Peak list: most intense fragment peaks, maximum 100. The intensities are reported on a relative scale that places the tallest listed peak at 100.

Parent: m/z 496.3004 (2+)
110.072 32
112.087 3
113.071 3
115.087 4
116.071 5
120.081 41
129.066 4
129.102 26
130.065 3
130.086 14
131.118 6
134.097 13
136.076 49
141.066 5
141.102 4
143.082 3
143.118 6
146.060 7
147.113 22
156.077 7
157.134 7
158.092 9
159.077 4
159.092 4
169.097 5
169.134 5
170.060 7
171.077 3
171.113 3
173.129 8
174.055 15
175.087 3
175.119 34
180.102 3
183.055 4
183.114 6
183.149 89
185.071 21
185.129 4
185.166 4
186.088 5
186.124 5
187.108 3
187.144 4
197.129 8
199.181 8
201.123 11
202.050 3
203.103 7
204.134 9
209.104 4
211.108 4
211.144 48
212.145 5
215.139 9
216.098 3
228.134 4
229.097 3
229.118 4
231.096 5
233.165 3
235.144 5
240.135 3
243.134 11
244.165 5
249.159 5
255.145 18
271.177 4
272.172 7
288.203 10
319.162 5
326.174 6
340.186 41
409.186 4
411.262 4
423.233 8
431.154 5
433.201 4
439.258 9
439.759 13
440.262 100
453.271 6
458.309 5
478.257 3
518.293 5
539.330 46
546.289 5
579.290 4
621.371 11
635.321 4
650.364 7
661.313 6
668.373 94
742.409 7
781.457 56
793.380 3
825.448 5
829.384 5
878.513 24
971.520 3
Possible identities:
1) IPIEVPAPR 50%
2) LPIEVPAPR 50%
These differ only by I and L, which have the same mass.
Measured neutral mass: 990.586 Da
Fragment matches (best match): 175.119 y1 | 272.172 y2 | 440.262 y4 | 539.330 y5 | 668.373 y6 | 781.457 y7 | 878.513 y8 | 439.759 y8++ | 211.144 b2 | 453.271 b4 | 158.092 y1-NH3 | 255.145 y2-NH3 | 423.233 y4-NH3 | 650.364 y6-H2O | 326.174 y6-NH3++ | 183.149 a2 | 141.102 internal PA-CO | 169.097 internal PA | 169.134 internal VP-CO | 197.129 internal VP | 201.123 internal EV-CO | 211.108 internal EV-H2O | 215.139 internal IE-CO | 229.118 internal EV | 243.134 internal IE | 340.186 internal PIE | 439.258 internal PIEV | 112.087 imm R-NH3 | 212.145 b2 isotope

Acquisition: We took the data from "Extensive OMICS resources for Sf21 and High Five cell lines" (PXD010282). The study covers Spodoptera frugiperda and Trichoplusia ni. Recorded for this sample: strain: Sf21; material: cells; extract: tryptic peptides, high pH reversed-phase prefractionated; method: MaxQuant Andromeda peak list, HCD FTMS. The digest was prepared with trypsin. The software merged each recognised isotope cluster into one peak at charge 1.